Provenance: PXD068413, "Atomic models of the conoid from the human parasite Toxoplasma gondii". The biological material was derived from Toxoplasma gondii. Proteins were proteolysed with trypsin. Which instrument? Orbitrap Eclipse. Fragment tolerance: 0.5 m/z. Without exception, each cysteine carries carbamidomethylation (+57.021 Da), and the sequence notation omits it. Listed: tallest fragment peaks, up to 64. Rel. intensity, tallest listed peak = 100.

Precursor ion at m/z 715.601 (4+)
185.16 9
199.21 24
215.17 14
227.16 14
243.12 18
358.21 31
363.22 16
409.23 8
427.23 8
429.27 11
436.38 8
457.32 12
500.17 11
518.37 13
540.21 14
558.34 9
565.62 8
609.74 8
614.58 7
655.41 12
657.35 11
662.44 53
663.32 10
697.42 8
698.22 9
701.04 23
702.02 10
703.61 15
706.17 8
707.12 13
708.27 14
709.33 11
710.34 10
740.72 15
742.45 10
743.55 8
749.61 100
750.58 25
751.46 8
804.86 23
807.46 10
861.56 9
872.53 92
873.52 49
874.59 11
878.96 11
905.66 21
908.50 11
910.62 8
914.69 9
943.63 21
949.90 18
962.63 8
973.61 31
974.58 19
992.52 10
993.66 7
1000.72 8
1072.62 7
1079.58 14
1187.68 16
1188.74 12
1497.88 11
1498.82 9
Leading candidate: LLGLGHQAATAGGSQPSSFSSYSHSQQR (0.99)
Modifications: none; Calculated monoisotopic mass: 2858.3696 Da; Share of listed intensity explained: 31%; Bond coverage: 11 of 27; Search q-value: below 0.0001; Precursor neutral mass: 2858.375 Da
Peak labels:
y4: 518.37
y5: 655.41
y6: 742.45
y8: 992.52
y9: 1079.58
y11(2+): 657.35
y12(2+): 701.04
y13: 1497.88
y13(2+): 749.61
y18(2+): 949.90
b2: 227.16
b9: 861.56
b10: 962.63
b5-18: 436.38
b12-18: 1072.62
a2 or b4(2+): 199.21
y7 or y17-17(2+): 905.66
y8 iso1: 993.66
y13 iso1: 1498.82